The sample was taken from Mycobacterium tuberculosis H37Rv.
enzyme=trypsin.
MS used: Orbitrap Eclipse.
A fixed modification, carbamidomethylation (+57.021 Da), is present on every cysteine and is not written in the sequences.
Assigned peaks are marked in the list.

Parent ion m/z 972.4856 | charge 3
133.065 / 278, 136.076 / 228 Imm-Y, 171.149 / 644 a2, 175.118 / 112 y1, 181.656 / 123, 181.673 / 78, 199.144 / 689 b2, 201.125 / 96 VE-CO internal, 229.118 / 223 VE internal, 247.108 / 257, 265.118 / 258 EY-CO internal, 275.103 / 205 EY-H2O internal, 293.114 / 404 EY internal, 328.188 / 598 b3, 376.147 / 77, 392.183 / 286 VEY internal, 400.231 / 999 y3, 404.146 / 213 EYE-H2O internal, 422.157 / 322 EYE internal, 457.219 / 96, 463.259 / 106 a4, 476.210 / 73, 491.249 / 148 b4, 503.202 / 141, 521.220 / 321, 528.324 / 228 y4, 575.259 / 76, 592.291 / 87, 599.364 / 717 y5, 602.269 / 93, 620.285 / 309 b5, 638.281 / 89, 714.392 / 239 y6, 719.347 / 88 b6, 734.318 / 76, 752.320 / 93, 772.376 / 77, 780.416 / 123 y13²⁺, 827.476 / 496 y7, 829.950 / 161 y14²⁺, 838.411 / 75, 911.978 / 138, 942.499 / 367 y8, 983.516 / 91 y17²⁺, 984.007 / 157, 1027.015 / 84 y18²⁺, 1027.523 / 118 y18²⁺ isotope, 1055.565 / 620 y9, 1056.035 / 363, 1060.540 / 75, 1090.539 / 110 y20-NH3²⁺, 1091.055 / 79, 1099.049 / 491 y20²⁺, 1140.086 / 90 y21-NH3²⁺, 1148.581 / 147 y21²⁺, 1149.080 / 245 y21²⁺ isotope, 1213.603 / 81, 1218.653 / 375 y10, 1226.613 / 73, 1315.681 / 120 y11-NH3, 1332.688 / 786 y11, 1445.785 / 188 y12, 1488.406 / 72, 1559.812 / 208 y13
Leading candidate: VVEYEVSGSGSYVNINYLDLDAKPQR
Probability correct: 99%
Alternatives: none in contention
Modified residues: none
Intensity explained: 79%
Cleavages seen: 20 of 25
Protein: Siderophore export accessory protein MmpS5 (mmpS5, P9WJS7)
Position in protein: 55-80
Observed mass: 2914.435 Da